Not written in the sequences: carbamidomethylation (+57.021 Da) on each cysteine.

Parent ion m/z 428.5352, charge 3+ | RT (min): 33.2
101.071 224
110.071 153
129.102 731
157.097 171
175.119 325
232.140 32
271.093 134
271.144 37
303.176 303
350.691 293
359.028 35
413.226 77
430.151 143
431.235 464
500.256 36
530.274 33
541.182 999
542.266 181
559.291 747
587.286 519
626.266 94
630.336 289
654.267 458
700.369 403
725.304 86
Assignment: HCDQLAQQAGR - confident, 99%
PTMs: only the fixed ones
Monoisotopic mass: 1282.5837 Da
Precursor mass error: +0.1 ppm
Bonds covered: 7 of 10
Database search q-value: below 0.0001
Taxon: Pseudomonas putida
Neutral mass: 1282.584 Da
Residues the ladder does not order: H1-Q4
Fragment assignments:
mz,ion
101.071,imm. Q
110.071,imm. H
175.119,y1
232.140,y2
271.093,b4(2+)
303.176,y3
413.226,y4-H2O
431.235,y4
541.182,b4
542.266,y5-NH3
559.291,y5
630.336,y6
654.267,b5
725.304,b6

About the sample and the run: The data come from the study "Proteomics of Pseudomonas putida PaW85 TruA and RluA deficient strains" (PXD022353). Source organism: Pseudomonas putida KT2440. Sample conditions: strain: PaW85 (KT2440 isogenic); material: whole cells; genotype: truA deletion; medium: M9 glucose + casamino acids; time: mid-log phase. For digestion, trypsin was used. These spectra were measured on LTQ Orbitrap XL.